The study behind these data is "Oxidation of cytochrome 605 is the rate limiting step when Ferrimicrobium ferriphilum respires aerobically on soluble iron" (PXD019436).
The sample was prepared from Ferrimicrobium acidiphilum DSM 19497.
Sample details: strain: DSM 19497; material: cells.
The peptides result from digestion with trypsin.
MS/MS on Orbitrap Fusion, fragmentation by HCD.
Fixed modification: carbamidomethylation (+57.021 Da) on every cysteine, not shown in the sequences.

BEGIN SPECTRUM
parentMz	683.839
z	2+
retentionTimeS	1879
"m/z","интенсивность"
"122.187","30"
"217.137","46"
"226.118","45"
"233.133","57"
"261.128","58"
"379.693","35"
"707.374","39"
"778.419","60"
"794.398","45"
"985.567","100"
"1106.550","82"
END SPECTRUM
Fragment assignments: 1106.550 y11+, 778.419 y8+, 261.128 b2+, 233.133 a2+, 707.374 y7+
Putative IDs:
* M[Oxidation]IEQAAAMIASSK 90%
Chemical formula: C56H99N15O20S2
Explained intensity: 50%
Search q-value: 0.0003
From protein: Acetolactate synthase (ilvB1, A0A0D8FW45)
Location: 191-203
Organism: Ferrimicrobium acidiphilum